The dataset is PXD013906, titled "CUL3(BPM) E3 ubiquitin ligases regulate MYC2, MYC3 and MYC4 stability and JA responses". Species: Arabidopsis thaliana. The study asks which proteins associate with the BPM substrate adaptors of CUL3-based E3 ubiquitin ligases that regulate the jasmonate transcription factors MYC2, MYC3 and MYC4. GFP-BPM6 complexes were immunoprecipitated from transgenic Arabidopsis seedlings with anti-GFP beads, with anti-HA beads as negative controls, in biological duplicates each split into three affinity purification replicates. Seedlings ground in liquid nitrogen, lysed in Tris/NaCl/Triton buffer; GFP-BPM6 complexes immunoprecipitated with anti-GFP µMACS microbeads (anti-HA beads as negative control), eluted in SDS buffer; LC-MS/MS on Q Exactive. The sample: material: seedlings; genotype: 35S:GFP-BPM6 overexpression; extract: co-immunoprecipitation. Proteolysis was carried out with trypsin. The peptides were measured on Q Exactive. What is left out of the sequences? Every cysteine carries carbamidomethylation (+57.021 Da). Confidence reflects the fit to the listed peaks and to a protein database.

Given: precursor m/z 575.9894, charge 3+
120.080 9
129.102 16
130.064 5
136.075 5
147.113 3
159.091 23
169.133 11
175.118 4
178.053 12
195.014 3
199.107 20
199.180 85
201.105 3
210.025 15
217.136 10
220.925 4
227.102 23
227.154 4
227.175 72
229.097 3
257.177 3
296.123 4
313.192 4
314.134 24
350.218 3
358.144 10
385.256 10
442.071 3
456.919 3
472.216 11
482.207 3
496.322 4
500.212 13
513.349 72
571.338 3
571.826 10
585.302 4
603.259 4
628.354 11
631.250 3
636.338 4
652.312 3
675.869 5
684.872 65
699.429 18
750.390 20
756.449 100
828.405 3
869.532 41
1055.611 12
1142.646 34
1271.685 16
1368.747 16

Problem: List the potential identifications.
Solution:
1. ILMPESWIGWPLRK - 99%

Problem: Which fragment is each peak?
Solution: 147.113 [y1], 513.349 [y4], 257.177 [y4(2+)], 699.429 [y5], 350.218 [y5(2+)], 756.449 [y6], 869.532 [y7], 1055.611 [y8], 1142.646 [y9], 571.826 [y9(2+)], 1271.685 [y10], 1368.747 [y11], 684.872 [y11(2+)], 456.919 [y11(3+)], 750.390 [y12(2+)], 227.175 [b2], 129.102 [y1-18], 496.322 [y4-17], 675.869 [y11-18(2+)], 199.180 [a2], 199.107 [internal-PE-28], 227.102 [internal-PE], 296.123 [internal-PES-18], 314.134 [internal-PES], 358.144 [internal-MPE], 500.212 [internal-PESW], 159.091 [imm. W]